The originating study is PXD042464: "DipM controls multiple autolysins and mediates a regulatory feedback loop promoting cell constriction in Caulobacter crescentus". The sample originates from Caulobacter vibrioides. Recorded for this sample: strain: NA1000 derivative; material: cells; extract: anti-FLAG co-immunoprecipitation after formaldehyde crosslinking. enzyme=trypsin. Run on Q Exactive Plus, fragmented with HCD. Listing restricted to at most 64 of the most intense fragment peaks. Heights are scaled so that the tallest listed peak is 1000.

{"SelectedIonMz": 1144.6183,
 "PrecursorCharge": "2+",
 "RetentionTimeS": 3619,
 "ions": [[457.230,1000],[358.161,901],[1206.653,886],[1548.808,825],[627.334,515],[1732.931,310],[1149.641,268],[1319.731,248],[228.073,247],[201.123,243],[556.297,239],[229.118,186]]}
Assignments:
  201.12 a2
  229.12 b2
  358.16 b3
  457.23 b4
  556.30 b5
  627.33 b6
  1149.64 y10
  1206.65 y11
  1319.73 y12
  1548.81 y14
  1732.93 y16
Putative peptide: DIEVVAINDLGPVETNAHLLR (0.90)
Modifications: none
Chemical formula: C100H166N28O33
Monoisotopic mass: 2287.2172 Da
Mass error: +2.1 ppm
Bonds covered: 9 of 20
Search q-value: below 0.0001
From protein: Glyceraldehyde 3-phosphate dehydrogenase (CCNA_03358, A0A0H3CEP3)
Protein positions: 28-48
Organism: Caulobacter vibrioides
Precursor neutral mass: 2287.222 Da
Stretches of unproven order: D1-I2, N8-D9, P12-R21